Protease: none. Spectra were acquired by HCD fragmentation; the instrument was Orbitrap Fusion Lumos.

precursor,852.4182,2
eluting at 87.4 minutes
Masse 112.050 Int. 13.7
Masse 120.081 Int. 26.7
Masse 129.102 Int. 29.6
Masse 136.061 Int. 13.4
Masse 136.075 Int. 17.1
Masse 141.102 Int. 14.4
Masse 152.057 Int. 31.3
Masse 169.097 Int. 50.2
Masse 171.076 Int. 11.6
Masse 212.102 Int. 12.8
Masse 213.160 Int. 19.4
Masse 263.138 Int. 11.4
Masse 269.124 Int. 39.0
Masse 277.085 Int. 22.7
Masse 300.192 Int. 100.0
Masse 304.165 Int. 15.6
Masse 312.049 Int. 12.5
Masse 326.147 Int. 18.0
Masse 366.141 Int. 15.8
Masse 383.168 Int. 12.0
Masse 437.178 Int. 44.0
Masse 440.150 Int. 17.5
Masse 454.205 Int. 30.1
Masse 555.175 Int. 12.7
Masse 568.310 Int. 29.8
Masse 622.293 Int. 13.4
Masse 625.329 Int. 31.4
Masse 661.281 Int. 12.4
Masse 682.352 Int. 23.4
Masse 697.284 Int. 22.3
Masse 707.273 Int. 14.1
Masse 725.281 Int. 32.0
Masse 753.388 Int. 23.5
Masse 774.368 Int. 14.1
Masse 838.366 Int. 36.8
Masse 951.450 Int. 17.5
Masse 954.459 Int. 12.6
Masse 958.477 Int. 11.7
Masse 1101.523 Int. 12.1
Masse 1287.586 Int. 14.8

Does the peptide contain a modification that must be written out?
Yes, list oxidation on M1.

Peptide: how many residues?
17 residues.

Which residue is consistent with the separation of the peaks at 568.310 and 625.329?
gap=57.019; residue=glycine (G); residue mass=57.021

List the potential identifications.
M[Oxidation]EYDGILIAGGPGNPAL
ID confidence: near certain
Also possible: nothing close

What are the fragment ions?
mz,ion
300.19,y3
169.10,PA internal
269.12,PGN internal
838.37,b7
725.28,b6
625.33,y7
568.31,y6
753.39,y9
682.35,y8
277.09,b2
697.28,a6
326.15,GPGN internal
440.15,b3
951.45,b8
136.08,immonium Y
141.10,PA-CO internal
707.27,b6-H2O
774.37,b7-CH4SO
212.10,NP internal
555.18,b4
661.28,b6-CH4SO